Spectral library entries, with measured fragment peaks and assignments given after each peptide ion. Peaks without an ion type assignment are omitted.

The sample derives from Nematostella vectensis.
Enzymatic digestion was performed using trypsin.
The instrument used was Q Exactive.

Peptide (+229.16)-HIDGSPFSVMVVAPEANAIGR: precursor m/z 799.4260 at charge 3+
104.05, 108 <imm M>
112.09, 18 <imm R-17>
141.10, 29 <int(AP-28)>
158.09, 20 <y1-17>
169.10, 20 <int(AP)>
171.15, 24 <int(VV-28)>
175.12, 76 <y1>
186.09, 16 <int(AN)>
199.11, 39 <int(PE-28)>
199.14, 28 <int(VV)>
203.12, 65 <int(VM-28)>
215.11, 13 <y2-17>
217.13, 57 <int(PF-28)>
227.10, 61 <int(PE)>
230.17, 25 <cleaved tag>
231.12, 74 <int(VM)>
232.14, 54 <y2>
245.13, 34 <int(PF)>
257.12, 26 <int(ANA)>
298.14, 56 <int(APE)>
314.15, 288 <int(SPF-18)>
330.18, 24 <int(VMV)>
332.16, 52 <int(SPF)>
345.22, 25 <y3>
367.23, 54 <b1>
412.18, 27 <int(PEAN)>
416.26, 29 <y4>
480.31, 43 <b2>
483.22, 56 <int(PEANA)>
513.28, 17 <y5-17>
530.30, 26 <y5>
595.34, 81 <b3>
596.30, 15 <int(PEANAI)>
601.34, 135 <y6>
652.36, 40 <b4>
711.40, 43 <a5>
721.38, 208 <b5-18>
730.38, 37 <y7>
739.39, 350 <b5>
810.41, 21 <y8-17>
818.43, 76 <b6-18>
827.43, 570 <y8>
836.44, 67 <b6>
898.47, 223 <y9>
955.52, 104 <a7>
983.51, 185 <b7>
997.54, 195 <y10>
1042.55, 32 <a8>
1052.53, 1000 <b8-18>
1070.54, 265 <b8>
1096.61, 74 <y11>
1141.62, 51 <a9>
1151.60, 424 <b9-18>
1169.61, 120 <b9>
1227.65, 41 <y12>
1300.65, 69 <b10>
1399.72, 15 <b11>
Assignment confidence: 0.99